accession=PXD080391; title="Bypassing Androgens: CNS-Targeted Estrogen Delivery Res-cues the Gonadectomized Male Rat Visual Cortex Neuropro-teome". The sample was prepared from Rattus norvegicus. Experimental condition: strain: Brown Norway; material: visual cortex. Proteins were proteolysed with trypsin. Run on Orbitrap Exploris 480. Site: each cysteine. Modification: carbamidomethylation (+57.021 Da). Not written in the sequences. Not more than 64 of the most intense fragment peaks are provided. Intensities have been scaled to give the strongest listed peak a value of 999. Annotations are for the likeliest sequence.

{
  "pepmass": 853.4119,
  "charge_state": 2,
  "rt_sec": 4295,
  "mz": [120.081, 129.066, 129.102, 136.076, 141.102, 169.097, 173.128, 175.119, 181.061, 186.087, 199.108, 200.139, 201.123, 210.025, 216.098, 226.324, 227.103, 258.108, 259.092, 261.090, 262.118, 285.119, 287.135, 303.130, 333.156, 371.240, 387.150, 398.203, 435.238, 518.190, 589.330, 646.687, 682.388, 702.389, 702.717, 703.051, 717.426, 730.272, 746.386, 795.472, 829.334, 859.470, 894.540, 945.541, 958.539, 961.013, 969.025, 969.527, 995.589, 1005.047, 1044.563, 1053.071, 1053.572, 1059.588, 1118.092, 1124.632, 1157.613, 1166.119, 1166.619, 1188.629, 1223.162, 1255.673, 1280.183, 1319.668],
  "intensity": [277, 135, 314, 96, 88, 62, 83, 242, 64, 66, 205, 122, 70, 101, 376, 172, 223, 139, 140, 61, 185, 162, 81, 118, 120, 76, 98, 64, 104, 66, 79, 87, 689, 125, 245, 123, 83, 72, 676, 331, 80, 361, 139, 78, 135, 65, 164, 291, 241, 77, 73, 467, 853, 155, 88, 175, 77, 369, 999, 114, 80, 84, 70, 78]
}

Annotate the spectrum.
b2: 129.066
y1: 175.119
b3: 258.108
y3-CH4SO: 371.240
b4: 387.150
y3: 435.238
b5: 518.190
y6-CH4SO: 682.388
b7-H2O: 730.272
y6: 746.386
y7-CH4SO: 795.472
b8-H2O: 829.334
y7: 859.470
y8-CH4SO: 894.540
y8: 958.539
y9-CH4SO: 995.589
y9: 1059.588
y10-CH4SO: 1124.632
y10: 1188.629
y11-CH4SO: 1255.673
y11: 1319.668

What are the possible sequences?
GAEEMETVIPVDIM[Oxidation]R
Match confidence: 0.99
Other candidates: n/a